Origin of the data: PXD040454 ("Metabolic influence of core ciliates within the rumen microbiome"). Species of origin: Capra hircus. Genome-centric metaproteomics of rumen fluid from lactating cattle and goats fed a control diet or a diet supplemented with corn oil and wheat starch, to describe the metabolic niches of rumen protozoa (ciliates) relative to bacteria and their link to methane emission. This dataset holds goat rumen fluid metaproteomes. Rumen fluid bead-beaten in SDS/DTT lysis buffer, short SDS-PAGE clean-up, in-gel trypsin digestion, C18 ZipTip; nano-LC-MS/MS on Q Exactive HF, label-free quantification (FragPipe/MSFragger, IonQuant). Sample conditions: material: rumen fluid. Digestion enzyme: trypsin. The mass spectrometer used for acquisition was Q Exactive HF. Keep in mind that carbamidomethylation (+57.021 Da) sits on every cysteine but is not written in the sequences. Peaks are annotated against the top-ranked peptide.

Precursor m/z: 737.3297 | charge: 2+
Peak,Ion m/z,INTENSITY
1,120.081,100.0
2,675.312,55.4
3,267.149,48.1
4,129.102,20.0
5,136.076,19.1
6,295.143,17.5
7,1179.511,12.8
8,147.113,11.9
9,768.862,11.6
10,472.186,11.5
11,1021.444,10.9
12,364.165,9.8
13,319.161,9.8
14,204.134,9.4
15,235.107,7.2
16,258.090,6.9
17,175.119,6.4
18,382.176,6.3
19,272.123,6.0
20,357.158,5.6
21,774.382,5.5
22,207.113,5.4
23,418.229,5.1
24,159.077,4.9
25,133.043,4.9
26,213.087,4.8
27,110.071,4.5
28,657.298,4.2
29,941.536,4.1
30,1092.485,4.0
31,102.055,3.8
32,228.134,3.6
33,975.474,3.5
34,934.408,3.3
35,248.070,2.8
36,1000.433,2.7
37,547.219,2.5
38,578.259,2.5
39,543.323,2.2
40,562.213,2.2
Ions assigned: y1 +K (147.113), y2 +G (204.134), y3 +D (319.161), y4 +V (418.229), y5 +C (578.259), y6 +P (675.312), y7 +V (774.382), y8 +C (934.408), y9 +S (1021.444), y10 +A (1092.485), y11 +S (1179.511), b2 +FF (295.143), b3 +S (382.176), y1-H2O (129.102), y6-H2O (657.298), b3-H2O (364.165), a2 (267.149), int. SA (159.077), int. FS-CO (207.113), int. FS (235.107), int. SC (248.070), int. PC (258.090), int. VDG (272.123), int. CVP (357.158), int. PCVD (472.186), immonium F (120.081), immonium C(cam) (133.043)
Putative IDs:
1. FFSASCVPCVDGK | 0.99
Mods: only the fixed ones
Formula: C64H96N16O20S2
Calculated monoisotopic mass: 1472.6428 Da
Error: +1.4 ppm
Backbone bonds with an ion: 11 of 12
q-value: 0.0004
Precursor neutral mass: 1472.645 Da
Residues whose order the peaks leave open: none